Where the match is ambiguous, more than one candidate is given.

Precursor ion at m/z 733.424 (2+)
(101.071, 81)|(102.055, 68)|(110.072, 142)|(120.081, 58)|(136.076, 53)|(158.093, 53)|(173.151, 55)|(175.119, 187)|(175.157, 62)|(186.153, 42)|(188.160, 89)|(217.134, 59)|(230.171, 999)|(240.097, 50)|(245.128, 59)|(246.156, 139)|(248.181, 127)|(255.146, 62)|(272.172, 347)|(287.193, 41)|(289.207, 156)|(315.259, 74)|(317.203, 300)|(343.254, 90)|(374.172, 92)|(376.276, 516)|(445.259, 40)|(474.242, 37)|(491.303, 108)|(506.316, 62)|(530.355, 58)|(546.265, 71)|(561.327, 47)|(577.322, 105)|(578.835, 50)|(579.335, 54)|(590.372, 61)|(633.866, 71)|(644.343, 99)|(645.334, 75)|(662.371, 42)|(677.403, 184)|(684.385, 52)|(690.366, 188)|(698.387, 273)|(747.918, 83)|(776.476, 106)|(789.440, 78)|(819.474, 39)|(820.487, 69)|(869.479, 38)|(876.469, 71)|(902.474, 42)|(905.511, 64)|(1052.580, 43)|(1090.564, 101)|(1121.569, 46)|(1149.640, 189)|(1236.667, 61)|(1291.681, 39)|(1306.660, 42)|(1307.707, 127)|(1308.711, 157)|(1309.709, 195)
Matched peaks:
376.276 y1 +K(tmt)
491.303 y2 +D
590.372 y3 +V
677.403 y4 +S
776.476 y5 +V
905.511 y6 +E
1052.580 y7 +F
1149.640 y8 +P
317.203 b1 +(tmt)-S
561.327 b3 +PF
690.366 b4 +E
789.440 b5 +V
876.469 b6 +S
1090.564 b8 +VD
289.207 a1
662.371 a4
374.172 int(PFE)
102.055 immonium E
120.081 immonium F
230.171 tag ion
Possible peptides: {"(tmt)-SPFEVSVDK(tmt)": "near certain"}
Modified residues: a TMT 6/10/11-plex tag on the N-terminus and a TMT 6/10/11-plex tag on K9; Calculated monoisotopic mass: 1464.8230 Da; Intensity explained: 48%; Backbone bonds with an ion: 8 of 8; From protein: Filamin-B (FLNB, O75369); Protein positions: 341-349; Species: Homo sapiens; Neutral mass: 1464.833 Da; Residues the ladder does not order: none

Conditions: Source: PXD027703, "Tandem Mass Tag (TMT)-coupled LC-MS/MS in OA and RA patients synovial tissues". Source species: Homo sapiens. The sample: run type: fraction series; material: synovial tissue; mixed groups: rheumatoid arthritis pools and osteoarthritis pools; extract: high pH reversed-phase peptide fraction. Proteins were digested with trypsin. The mass spectrometer used was Q Exactive, with HCD as the fragmentation method.